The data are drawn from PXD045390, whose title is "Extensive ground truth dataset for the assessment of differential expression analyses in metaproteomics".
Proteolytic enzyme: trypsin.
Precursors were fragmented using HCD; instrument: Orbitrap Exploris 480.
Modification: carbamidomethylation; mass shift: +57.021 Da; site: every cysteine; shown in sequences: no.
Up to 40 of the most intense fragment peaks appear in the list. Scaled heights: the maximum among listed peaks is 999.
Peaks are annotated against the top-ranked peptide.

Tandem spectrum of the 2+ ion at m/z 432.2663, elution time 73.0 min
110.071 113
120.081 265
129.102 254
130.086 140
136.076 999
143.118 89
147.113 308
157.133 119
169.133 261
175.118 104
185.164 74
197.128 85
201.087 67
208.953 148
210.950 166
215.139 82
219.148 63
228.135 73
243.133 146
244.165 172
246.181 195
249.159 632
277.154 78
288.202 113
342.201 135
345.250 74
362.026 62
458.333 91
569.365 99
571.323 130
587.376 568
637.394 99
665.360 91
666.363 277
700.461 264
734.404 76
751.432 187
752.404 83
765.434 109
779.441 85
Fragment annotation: Y immonium at 136.076, a(2) at 249.159, y(5) at 587.376, y(1) at 147.113, y(6) at 700.461, y(1)-H2O at 129.102, y(2) at 246.181, IE internal at 243.133, y(1)-NH3 at 130.086, ELV internal at 342.201, y(5)-H2O at 569.365, y(4) at 458.333, IE-CO internal at 215.139, b(2) at 277.154, y(3) at 345.250
What it could be:
1. YIELVVK [high, 99%]
Mass error: +1.9 ppm | Share of listed intensity explained: 57% | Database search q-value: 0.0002 | Observed mass: 862.518 Da | Order taken from the database: none